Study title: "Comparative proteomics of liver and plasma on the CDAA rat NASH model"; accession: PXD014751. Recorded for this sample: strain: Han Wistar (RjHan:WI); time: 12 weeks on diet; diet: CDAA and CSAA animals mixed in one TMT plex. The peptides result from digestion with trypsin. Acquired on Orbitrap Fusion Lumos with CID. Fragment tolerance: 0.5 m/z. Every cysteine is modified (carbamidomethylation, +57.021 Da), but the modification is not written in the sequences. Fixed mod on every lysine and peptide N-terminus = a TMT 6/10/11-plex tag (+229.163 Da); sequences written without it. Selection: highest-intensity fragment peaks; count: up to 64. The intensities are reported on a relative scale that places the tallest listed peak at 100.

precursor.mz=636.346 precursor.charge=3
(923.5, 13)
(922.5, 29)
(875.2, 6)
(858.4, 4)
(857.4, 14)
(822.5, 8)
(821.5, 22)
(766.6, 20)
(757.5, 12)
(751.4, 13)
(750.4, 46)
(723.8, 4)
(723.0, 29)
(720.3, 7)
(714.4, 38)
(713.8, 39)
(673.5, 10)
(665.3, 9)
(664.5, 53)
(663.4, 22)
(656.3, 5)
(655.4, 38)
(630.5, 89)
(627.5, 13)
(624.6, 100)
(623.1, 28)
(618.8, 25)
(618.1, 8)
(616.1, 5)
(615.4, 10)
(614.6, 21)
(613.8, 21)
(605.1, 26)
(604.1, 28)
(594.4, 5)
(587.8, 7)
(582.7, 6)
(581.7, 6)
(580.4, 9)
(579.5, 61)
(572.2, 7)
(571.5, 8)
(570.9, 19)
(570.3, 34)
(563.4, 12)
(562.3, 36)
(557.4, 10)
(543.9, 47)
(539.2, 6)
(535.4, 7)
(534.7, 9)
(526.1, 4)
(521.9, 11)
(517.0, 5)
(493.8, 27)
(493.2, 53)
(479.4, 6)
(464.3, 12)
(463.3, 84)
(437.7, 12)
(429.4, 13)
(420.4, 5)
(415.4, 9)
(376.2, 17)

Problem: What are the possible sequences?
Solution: STSQSHQTASTVSK
Confidence: 0.99

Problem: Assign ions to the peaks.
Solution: 376.2 is y1 +K; 463.3 is y2 +S; 562.3 is y3 +V; 663.4 is y4 +T; 750.4 is y5 +S; 821.5 is y6 +A; 922.5 is y7 +T; 526.1 is y8++ +Q; 594.4 is y9++ +H; 720.3 is b5; 857.4 is b6 +H; 429.4 is b6++; 493.2 is b7++ +Q; 543.9 is b8++ +T; 579.5 is b9++ +A; 623.1 is b10++ +S; 673.5 is b11++ +T; 723.0 is b12++ +V; 766.6 is b13++ +S; 534.7 is b8-H2O++; 570.3 is b9-H2O++; 613.8 is b10-H2O++; 664.5 is b11-H2O++; 713.8 is b12-H2O++; 757.5 is b13-H2O++; 630.5 is precursor-H2O+++; 464.3 is y2 iso1; 563.4 is y3 iso1; 751.4 is y5 iso1; 822.5 is y6 iso1; 858.4 is b6 iso1; 923.5 is y7 iso1

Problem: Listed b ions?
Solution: b5, b6, b7, b8, b9, b10, b11, b12 and b13.

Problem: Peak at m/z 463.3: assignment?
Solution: The peak at m/z 463.3 is y2: the last 2 residues (SK), charge 1+.